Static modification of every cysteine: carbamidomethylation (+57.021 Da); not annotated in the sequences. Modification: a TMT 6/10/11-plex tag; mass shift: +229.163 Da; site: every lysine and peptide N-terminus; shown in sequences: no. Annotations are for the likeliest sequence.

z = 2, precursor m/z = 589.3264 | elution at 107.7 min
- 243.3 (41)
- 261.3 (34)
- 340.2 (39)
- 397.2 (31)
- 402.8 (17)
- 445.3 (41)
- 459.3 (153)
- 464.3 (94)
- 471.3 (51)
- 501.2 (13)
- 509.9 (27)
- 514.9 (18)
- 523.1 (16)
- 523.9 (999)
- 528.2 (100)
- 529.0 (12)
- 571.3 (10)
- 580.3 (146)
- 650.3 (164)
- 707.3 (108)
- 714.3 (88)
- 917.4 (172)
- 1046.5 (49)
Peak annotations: 261.3: y2; 471.3: y4; 528.2: y5; 714.3: y6; 464.3: b2; 650.3: b3; 707.3: b4; 917.4: b6; 1046.5: b7; 580.3: prec-H2O^2+; 529.0: y5 isotope
Rank 1: SFWGPLEL
Confidence: high
Molecular formula: C55[13C]4H85N10[15N]O14; Precursor mass error: +0.0 ppm; Matched intensity: 42%; Species: Mus musculus; Order taken from the database: S1-F2, P5-L6

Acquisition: The material is from Mus musculus. The protease here was trypsin. Fragmentation was done with CID. Fragment m/z values are accurate only to about 0.5.